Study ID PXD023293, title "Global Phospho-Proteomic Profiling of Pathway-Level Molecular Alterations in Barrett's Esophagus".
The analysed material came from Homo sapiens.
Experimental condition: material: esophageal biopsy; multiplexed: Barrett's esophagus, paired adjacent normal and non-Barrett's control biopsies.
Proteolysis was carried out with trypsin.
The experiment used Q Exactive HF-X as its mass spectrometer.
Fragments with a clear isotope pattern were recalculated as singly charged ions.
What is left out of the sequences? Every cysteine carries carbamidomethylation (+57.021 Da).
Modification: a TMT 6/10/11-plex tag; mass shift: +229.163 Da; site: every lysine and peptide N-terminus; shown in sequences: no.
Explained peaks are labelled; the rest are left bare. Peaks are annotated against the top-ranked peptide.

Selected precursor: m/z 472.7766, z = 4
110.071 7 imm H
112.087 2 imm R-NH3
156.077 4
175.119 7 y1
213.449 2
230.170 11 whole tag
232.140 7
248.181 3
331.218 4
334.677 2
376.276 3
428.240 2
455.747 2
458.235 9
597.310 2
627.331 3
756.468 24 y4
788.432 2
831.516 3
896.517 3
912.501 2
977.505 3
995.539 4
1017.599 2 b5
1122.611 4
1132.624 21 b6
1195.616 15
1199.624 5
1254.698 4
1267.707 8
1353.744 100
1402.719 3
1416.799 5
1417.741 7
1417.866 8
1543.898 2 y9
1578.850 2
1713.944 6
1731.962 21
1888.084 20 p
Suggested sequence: DVSKEDHSKR
ID confidence: probable, 90%
PTMs: only the fixed ones; Chemical formula: C72[13C]12H141N20[15N]3O25; Monoisotopic mass: 1887.0783 Da; Precursor error: -0.5 ppm; Backbone bonds with an ion: 4 of 9; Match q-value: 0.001; Source protein: Caspase-3 (CASP3, P42574); Order not shown by the fragments: V2-E5, H7-K9